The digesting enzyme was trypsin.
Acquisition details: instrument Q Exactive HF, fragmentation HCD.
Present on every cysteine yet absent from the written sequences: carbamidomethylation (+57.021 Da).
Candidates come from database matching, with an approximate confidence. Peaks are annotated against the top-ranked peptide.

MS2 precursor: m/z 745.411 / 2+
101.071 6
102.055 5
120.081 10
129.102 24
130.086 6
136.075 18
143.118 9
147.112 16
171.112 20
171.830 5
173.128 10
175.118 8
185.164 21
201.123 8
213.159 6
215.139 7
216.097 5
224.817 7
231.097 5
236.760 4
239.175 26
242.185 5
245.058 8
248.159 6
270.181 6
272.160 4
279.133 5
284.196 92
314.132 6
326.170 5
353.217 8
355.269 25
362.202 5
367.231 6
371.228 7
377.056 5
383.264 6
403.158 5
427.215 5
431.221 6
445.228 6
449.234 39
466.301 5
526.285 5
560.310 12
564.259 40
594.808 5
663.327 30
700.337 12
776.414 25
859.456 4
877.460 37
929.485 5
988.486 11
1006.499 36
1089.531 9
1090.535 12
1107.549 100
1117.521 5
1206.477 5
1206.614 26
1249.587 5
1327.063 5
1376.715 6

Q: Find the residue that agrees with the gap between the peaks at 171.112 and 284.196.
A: The peaks are 113.084 apart, matching leucine or isoleucine (L/I) with residue mass 113.084.

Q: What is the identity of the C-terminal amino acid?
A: The residue is lysine (K).

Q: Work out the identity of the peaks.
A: 102.055 = imm(E) | 129.102 = y1-H2O+ | 130.086 = y1-NH3+ | 143.118 = a2+ | 147.112 = y1+ | 171.112 = b2+ | 173.128 = internal-VT-CO | 185.164 = internal-LV-CO | 201.123 = internal-VT | 213.159 = internal-LV | 215.139 = internal-TL | 216.097 = internal-NT | 231.097 = internal-TE | 248.159 = y2+ | 270.181 = internal-GLV | 284.196 = b3+ | 355.269 = a4+ | 362.202 = y3+ | 371.228 = internal-GLVT | 383.264 = b4+ | 431.221 = y4-H2O+ | 445.228 = internal-TETL | 449.234 = y4+ | 466.301 = b5-H2O+ | 564.259 = y5+ | 594.808 = y11-H2O++ | 663.327 = y6+ | 776.414 = y7+ | 859.456 = y8-H2O+ | 877.460 = y8+ | 988.486 = y9-H2O+ | 1006.499 = y9+ | 1089.531 = y10-H2O+ | 1090.535 = y10-H2O+ M+1 | 1107.549 = y10+ | 1206.614 = y11+ | 1376.715 = y13+

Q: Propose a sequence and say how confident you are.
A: LGLVTETLVDSNTK, probability 0.99

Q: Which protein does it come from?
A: At2g46910/F14M4.26 (Q93YZ4, Arabidopsis thaliana), residues 696 to 709; the same sequence is also encoded elsewhere (other genes: 3).

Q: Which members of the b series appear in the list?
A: b2, b3 and b4.